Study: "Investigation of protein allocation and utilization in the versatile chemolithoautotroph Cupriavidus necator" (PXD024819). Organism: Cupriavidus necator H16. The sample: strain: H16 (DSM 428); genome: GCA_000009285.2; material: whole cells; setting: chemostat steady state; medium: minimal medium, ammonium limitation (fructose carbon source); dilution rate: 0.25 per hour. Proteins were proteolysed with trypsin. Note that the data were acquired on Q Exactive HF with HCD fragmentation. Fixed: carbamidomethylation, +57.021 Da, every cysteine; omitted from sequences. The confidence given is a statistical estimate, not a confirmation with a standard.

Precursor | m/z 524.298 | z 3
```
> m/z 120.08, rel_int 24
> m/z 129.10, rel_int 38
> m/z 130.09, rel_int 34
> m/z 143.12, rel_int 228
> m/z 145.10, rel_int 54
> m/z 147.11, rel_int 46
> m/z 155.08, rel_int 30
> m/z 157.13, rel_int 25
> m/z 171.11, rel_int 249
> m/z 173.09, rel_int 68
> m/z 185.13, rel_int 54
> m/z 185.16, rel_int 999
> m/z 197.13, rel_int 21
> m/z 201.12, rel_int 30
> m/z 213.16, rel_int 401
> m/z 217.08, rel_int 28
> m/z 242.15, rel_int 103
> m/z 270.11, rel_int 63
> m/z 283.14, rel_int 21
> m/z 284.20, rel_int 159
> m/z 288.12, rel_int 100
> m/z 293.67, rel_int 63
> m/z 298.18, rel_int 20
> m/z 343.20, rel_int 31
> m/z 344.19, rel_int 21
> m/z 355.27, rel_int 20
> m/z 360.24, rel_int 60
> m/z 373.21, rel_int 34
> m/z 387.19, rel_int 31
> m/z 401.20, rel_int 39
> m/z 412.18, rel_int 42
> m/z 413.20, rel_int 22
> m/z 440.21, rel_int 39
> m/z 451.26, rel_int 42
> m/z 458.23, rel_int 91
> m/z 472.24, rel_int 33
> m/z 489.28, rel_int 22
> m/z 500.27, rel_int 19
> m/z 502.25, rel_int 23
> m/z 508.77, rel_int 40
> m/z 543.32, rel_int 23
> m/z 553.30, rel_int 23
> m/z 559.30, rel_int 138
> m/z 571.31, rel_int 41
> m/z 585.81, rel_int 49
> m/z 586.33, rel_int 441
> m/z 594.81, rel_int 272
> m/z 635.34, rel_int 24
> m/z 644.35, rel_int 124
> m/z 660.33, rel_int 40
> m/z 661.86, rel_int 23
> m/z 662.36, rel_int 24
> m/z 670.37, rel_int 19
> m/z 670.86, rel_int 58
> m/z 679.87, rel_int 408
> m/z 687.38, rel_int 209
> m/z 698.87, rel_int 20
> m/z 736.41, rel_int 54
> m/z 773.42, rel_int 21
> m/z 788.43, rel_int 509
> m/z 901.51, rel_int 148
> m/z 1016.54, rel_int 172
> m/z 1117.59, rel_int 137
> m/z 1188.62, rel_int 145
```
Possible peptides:
- VIAVATDITTPEGRK - 0.99
Monoisotopic mass: 1569.8726 Da
Explained intensity: 90%
Bond coverage: 13 of 14
Protein: Dehydrogenase with different specificities (Related to short-chain alcohol dehydrogenases) (H16_A0931, Q0KD44)
Residues: 59-73
Organism: Cupriavidus necator
Measured neutral mass: 1569.872 Da
Marked peaks:
| m/z | ion |
|---|---|
| 129.10 | y1-H2O |
| 130.09 | y1-NH3 |
| 143.12 | int(AV-CO) |
| 145.10 | int(AT-CO) |
| 147.11 | y1 |
| 155.08 | int(AT-H2O) |
| 157.13 | int(IA-CO) |
| 171.11 | int(AV) |
| 173.09 | int(AT) |
| 185.13 | int(IA) |
| 185.16 | a2 |
| 213.16 | b2 |
| 217.08 | int(TD) |
| 242.15 | int(AVA) |
| 270.11 | int(ATD-H2O) |
| 284.20 | b3 |
| 288.12 | int(ATD) |
| 293.67 | y5++ |
| 343.20 | int(AVAT) |
| 344.19 | y6++ |
| 360.24 | y3 |
| 387.19 | int(VATD) |
| 401.20 | int(ATDI) |
| 451.26 | y8++ |
| 489.28 | y4 |
| 508.77 | y9++ |
| 559.30 | y10++ |
| 585.81 | y11-H2O++ |
| 586.33 | y5 |
| 594.81 | y11++ |
| 635.34 | y12-H2O++ |
| 644.35 | y12++ |
| 670.37 | b7 |
| 670.86 | y13-H2O++ |
| 679.87 | y13++ |
| 687.38 | y6 |
| 736.41 | y14++ |
| 788.43 | y7 |
| 901.51 | y8 |
| 1016.54 | y9 |
| 1117.59 | y10 |
| 1188.62 | y11 |